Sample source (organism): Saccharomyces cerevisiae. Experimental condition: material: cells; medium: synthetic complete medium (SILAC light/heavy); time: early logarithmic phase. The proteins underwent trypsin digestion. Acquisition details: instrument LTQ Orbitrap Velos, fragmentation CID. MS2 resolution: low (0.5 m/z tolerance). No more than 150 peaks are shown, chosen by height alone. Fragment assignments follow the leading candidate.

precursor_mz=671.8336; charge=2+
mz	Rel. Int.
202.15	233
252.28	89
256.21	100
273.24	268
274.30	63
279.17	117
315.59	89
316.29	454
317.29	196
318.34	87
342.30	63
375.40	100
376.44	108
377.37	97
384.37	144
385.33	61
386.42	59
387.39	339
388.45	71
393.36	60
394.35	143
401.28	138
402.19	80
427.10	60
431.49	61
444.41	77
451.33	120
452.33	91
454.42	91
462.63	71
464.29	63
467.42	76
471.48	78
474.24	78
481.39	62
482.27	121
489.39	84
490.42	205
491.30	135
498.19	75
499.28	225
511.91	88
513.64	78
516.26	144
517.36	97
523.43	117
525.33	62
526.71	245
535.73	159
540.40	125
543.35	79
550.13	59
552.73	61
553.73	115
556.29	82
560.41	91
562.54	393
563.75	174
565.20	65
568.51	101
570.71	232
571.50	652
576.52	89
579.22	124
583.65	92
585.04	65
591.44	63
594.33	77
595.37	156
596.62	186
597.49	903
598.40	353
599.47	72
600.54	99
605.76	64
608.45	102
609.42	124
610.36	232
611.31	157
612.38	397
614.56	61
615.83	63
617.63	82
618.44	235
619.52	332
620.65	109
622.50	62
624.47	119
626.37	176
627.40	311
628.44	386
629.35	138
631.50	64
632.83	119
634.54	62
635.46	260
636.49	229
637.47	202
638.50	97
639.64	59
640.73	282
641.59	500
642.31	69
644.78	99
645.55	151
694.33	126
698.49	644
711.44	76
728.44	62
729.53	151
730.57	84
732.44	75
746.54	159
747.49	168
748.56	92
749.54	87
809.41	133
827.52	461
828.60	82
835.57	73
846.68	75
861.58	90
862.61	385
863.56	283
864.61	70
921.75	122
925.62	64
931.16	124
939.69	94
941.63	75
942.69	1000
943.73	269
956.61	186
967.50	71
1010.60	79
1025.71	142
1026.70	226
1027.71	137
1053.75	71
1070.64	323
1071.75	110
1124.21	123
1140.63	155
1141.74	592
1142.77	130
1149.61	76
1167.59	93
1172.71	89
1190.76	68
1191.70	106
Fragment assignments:
ion	m/z
b2	202.15
b3-NH3	256.21
b3	273.24
y2	316.29
y3	387.39
y3 isotope	388.45
b4	401.28
b5-H2O	498.19
b5-NH3	499.28
b5	516.26
y10 2+	571.50
y5	597.49
y5 isotope	598.40
y11 2+	628.44
y6	698.49
b7-H2O	728.44
y7	827.52
y7 isotope	828.60
y8-NH3	925.62
y8	942.69
y8 isotope	943.73
b9	956.61
b10-NH3	1010.60
y9	1070.64
y9 isotope	1071.75
y10	1141.74
y10 isotope	1142.77
b11	1190.76
Leading candidate: SNAQDETPIAYK(+6) (prob. 0.99)
PTMs: a heavy SILAC label on K12
Formula: C51[13C]6H89N15O22
Calculated mass: 1341.6508 Da
Matched intensity: 36%
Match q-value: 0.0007
Protein's organism: Saccharomyces cerevisiae
Precursor neutral mass: 1341.653 Da
Order not shown by the fragments: P8-I9